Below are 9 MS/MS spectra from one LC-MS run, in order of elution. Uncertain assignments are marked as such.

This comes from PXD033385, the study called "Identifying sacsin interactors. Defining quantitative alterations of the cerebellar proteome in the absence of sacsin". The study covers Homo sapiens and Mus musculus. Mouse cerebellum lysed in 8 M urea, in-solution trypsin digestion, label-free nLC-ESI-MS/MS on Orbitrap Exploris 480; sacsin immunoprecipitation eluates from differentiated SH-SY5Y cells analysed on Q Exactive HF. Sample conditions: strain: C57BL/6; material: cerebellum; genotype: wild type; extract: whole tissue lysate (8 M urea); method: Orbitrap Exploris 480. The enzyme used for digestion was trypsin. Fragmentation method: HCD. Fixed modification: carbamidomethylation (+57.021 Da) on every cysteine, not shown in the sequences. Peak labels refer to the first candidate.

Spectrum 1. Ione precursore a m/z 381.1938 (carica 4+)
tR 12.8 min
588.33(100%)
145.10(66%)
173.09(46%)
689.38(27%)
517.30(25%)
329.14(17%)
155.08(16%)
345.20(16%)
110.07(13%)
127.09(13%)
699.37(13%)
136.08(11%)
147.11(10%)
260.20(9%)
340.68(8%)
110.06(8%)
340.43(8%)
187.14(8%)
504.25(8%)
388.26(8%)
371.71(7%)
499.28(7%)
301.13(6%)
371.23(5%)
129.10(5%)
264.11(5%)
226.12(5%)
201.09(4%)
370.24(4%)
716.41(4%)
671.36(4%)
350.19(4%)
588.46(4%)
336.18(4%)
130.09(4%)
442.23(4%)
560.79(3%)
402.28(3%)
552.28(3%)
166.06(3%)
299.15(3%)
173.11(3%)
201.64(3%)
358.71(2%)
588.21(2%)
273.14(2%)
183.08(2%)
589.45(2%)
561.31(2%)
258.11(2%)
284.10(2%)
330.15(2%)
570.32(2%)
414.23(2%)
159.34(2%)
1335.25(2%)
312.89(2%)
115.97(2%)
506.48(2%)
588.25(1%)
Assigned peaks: no assignments
Candidates, best first: none found

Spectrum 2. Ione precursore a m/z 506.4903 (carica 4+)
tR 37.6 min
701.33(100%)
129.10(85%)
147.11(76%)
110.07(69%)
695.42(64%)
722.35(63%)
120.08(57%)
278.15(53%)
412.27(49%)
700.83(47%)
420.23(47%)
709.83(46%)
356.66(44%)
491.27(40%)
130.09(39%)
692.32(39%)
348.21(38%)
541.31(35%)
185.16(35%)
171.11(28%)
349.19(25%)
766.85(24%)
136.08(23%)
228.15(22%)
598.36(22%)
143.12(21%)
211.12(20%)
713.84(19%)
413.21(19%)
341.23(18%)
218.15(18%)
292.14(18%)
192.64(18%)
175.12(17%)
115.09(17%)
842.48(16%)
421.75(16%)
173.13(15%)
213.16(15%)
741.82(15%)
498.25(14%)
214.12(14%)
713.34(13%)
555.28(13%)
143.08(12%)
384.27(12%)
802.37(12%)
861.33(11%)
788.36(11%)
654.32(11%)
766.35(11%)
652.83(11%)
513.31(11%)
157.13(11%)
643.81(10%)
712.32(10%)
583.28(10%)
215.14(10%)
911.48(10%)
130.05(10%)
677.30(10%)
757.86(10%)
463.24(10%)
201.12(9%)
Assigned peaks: {"y1 +K": 147.11, "y2 +M": 278.15, "y3 +A": 349.19, "y4 +A": 420.23, "y5 +A": 491.27, "y13(2+)": 741.82, "b2 +AR": 228.15, "b3 +L": 341.23, "b4 +A": 412.27, "b5 +E": 541.31, "b11(2+)": 643.81, "b12(2+) +D": 701.33, "b13(2+) +M": 766.85, "b14(2+) +A": 802.37, "y1-H2O": 129.10, "y1-NH3": 130.09, "y12-H2O(2+)": 677.30, "b2-NH3": 211.12, "b12-H2O(2+)": 692.32, "a4": 384.27, "a5": 513.31, "AAA internal": 214.12, "imm(Y)": 136.08}
Candidates, best first:
#1 ARLAEQ[Ammonia-loss]AERYDDMAAAMK | 0.65
#2 another sequence or form | 0.35

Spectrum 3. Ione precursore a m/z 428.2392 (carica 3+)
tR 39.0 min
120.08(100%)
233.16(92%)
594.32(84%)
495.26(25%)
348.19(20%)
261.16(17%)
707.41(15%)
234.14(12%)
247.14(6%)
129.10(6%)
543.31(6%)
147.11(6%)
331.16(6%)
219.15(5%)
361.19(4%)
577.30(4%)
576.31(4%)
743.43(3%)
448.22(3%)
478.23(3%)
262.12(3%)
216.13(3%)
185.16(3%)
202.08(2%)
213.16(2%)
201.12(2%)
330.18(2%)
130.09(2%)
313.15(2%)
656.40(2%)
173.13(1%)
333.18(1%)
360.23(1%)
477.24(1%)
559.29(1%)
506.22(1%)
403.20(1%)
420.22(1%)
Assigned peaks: {"y4": 420.22, "y5 +G": 477.24, "y6 +V": 576.31, "b4": 495.26, "b5 +V": 594.32, "b6 +L": 707.41, "y4-NH3": 403.20, "y6-NH3": 559.29, "GGS internal": 202.08}
Candidates, best first:
#1 IH[Oxidation]DIVLVGGSTR | 0.35
#2 another sequence or form | 0.65

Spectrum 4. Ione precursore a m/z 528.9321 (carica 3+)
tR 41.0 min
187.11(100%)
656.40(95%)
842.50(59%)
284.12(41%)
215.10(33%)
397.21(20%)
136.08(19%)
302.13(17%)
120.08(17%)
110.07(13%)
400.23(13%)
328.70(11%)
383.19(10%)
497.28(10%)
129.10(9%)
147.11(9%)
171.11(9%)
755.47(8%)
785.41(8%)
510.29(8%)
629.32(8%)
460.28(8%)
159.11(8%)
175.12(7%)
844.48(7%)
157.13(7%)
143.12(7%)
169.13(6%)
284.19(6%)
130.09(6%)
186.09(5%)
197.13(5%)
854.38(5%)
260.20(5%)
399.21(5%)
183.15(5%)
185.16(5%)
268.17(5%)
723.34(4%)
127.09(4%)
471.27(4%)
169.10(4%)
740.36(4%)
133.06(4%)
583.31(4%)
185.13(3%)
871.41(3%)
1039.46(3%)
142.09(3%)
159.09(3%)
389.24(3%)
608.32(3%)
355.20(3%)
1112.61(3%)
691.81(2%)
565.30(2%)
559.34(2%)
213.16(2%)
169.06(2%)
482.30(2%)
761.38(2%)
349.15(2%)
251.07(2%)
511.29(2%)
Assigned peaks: no assignments
Candidates, best first: none found

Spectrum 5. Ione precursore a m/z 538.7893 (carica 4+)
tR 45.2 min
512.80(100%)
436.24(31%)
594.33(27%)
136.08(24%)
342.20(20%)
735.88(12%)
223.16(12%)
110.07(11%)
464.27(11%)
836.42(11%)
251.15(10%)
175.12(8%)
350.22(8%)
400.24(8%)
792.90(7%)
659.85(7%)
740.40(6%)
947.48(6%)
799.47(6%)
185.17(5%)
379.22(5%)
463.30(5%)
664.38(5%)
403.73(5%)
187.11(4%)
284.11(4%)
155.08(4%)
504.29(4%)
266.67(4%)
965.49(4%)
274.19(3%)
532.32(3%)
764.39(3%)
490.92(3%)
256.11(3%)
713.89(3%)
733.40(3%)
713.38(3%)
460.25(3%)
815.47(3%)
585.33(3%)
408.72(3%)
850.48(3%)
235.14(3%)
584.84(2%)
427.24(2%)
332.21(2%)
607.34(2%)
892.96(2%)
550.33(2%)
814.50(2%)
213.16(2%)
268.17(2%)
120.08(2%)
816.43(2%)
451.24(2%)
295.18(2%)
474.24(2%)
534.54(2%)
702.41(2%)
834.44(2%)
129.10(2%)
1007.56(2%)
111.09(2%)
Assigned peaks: no assignments
Candidates, best first: none found

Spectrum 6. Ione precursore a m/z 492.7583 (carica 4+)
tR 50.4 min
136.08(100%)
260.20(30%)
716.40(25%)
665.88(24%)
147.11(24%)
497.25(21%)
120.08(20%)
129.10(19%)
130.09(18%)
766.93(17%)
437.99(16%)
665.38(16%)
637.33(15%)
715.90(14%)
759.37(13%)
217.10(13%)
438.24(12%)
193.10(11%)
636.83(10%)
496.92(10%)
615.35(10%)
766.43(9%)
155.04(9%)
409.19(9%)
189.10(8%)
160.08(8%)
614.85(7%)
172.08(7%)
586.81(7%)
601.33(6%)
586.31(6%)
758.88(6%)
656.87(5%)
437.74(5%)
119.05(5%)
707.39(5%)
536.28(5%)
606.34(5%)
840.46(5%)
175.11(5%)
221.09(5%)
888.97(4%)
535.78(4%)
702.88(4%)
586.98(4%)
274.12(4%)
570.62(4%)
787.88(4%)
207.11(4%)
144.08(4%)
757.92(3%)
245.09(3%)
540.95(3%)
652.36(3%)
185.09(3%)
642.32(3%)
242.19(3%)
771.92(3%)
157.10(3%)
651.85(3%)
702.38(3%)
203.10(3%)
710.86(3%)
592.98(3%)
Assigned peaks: {"y1 +K": 147.11, "y2 +I": 260.20, "y10(2+)": 614.85, "y11(2+) +T": 665.38, "y12(2+) +T": 715.90, "y13(2+) +T": 766.43, "y15(4+) +S[Dehydrated]F": 437.74, "b2 +GY": 221.09, "y1-H2O": 129.10, "y1-NH3": 130.09, "y2-H2O": 242.19, "y10-NH3(2+)": 606.34, "y11-NH3(2+)": 656.87, "y12-NH3(2+)": 707.39, "y13-NH3(2+)": 757.92, "a2": 193.10, "TT-CO internal": 175.11, "TT-H2O internal": 185.09, "S[Dehydrated]F-CO internal": 189.10, "TT internal": 203.10, "S[Dehydrated]F internal": 217.10, "imm(F)": 120.08, "imm(Y)": 136.08, "y10(2+) 13C": 615.35, "y11(2+) 13C": 665.88, "y13(2+) 13C": 766.93}
Candidates, best first:
#1 GYS[Dehydrated]FTTTAEREIVRDIK | 0.35
#2 another sequence or form | 0.65

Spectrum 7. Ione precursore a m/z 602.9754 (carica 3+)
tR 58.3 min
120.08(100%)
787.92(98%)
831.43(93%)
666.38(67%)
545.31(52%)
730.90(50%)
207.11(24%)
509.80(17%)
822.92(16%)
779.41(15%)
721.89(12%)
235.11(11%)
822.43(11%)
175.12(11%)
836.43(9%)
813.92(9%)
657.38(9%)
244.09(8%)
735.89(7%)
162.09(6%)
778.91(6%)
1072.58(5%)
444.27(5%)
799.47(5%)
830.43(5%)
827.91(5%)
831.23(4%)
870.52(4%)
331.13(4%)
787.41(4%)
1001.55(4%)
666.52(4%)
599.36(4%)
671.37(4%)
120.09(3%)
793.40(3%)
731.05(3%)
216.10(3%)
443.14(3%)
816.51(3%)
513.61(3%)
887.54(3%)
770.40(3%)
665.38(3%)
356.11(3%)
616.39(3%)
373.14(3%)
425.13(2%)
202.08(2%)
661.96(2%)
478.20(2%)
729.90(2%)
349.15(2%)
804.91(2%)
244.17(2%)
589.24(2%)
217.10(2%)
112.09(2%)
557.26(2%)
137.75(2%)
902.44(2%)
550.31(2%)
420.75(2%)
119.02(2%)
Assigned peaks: {"y1 +R": 175.12, "y5": 616.39, "y7 +TV": 816.51, "y8 +A": 887.54, "y8(2+)": 444.27, "y12(2+)": 665.38, "y13(2+) +E": 729.90, "y15(2+) +SN": 830.43, "b2 +FS": 235.11, "b3 +N": 349.15, "b4 +E": 478.20, "y5-NH3": 599.36, "y7-NH3": 799.47, "y8-NH3": 870.52, "b2-H2O": 217.10, "a2": 207.11, "imm(R-NH3)": 112.09, "imm(F)": 120.08}
Candidates, best first:
#1 FSNEE[Dehydrated]IAM[Oxidation]ATVTALRR | 0.65
#2 another sequence or form | 0.35

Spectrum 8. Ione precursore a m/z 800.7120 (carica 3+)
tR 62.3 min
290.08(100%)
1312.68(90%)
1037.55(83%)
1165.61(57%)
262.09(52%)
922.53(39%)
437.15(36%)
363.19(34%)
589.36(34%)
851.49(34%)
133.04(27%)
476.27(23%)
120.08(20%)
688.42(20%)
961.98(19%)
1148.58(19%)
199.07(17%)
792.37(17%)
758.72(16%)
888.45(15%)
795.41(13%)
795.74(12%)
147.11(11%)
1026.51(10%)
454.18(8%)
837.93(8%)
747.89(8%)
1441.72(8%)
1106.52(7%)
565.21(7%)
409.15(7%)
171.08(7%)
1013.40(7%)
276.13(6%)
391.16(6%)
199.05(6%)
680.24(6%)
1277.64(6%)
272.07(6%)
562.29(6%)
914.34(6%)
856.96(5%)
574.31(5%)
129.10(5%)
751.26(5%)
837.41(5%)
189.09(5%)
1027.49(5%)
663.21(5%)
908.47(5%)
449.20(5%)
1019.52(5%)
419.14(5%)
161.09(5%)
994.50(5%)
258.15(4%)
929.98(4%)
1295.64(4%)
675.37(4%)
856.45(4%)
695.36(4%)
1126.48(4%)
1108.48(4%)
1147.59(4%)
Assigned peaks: {"y12(2+)": 695.36, "y15(2+) +GDI": 837.93, "y16(2+) +T": 888.45, "y17(2+) +F": 961.98, "y18(2+) +E": 1026.51, "y19(2+) +C": 1106.52, "b2 +TS": 189.09, "y16-CH4SO(2+)": 856.45, "y17-CH4SO(2+)": 929.98, "y18-CH4SO(2+)": 994.50, "b2-H2O": 171.08, "a2": 161.09, "imm(F)": 120.08, "imm(C(cam))": 133.04}
Candidates, best first:
#1 TSCEFTGDILRTPVSEDM[Oxidation]LGR | 0.20
#2 TSCEFTGDILRTP[Oxidation]VSEDMLGR | 0.15
#3 another sequence or form | 0.65

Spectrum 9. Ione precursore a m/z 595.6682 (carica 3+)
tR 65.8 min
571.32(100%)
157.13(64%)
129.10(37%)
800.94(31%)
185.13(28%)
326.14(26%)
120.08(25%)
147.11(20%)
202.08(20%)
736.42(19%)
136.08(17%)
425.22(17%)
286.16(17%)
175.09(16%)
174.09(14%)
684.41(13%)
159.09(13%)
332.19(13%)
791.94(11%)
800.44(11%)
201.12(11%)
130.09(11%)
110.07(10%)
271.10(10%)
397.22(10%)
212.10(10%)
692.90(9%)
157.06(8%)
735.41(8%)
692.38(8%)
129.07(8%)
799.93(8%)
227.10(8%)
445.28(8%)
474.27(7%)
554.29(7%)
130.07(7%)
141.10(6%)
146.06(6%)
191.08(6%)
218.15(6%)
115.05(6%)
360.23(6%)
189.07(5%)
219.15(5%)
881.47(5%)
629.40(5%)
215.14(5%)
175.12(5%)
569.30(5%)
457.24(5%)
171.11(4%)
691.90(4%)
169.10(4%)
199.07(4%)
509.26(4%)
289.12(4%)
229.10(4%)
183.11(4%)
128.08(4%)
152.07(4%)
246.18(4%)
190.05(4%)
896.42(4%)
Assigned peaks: {"y1 +K": 147.11, "y2 +A": 218.15, "y4 +GG": 332.19, "y5 +L": 445.28, "y7 +AI": 629.40, "y13(2+)": 692.90, "y14(2+) +S": 736.42, "y15(2+) +E": 800.94, "b2 +AL": 185.13, "y1-H2O": 129.10, "y1-NH3": 130.09, "y2-NH3": 201.12, "y15-H2O(2+)": 791.94, "a2": 157.13, "imm(F)": 120.08}
Candidates, best first:
#1 ALESPERP[Oxidation]FLAILGGAK | 0.35
#2 ALESP[Oxidation]ERPFLAILGGAK | 0.35
#3 another sequence or form | 0.30